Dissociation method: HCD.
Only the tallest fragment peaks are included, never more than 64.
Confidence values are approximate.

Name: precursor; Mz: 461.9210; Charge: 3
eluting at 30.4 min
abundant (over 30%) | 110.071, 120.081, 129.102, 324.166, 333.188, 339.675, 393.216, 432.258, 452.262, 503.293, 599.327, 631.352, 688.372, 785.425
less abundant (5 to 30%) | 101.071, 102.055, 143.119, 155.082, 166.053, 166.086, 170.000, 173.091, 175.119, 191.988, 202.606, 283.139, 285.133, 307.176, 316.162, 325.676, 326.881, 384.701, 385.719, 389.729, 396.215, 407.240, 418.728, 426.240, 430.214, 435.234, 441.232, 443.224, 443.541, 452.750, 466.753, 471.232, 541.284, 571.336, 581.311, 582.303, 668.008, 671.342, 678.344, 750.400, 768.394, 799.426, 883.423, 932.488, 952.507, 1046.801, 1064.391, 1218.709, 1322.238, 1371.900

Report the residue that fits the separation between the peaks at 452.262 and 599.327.
They sit 147.065 apart, and that matches phenylalanine (F) (residue mass 147.068).

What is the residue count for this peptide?
13 residues in total.

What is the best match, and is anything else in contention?
KSVHFPGQAVGTR
Confidence in the match: 99%

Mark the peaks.
120.081 is F immonium, 503.293 is y5, 785.425 is y8, 688.372 is y7, 333.188 is y3, 432.258 is y4, 452.262 is b4, 393.216 is y8 2+, 110.071 is H immonium, 599.327 is b5, 631.352 is y6, 324.166 is internal SVH, 384.701 is y8-NH3 2+, 441.232 is b8 2+, 435.234 is b4-NH3, 285.133 is internal HF, 283.139 is internal PGQ, 932.488 is y9, 571.336 is a5, 671.342 is y7-NH3, 471.232 is internal SVHF, 582.303 is b5-NH3, 101.071 is Q immonium, 175.119 is y1, 316.162 is y3-NH3, 307.176 is y6-H2O 2+, 768.394 is y8-NH3, 466.753 is y9 2+, 581.311 is b5-H2O, 155.082 is internal PG, 952.507 is b9

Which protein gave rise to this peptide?
Glutamine--fructose-6-phosphate aminotransferase [isomerizing] 1 (GFPT1, Q06210), residues 190 to 202.

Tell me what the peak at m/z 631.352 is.
The signal at m/z 631.352 is annotated y6: the last 6 residues (QAVGTR), charge 1+.

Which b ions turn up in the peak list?
b4, b5, b8 and b9.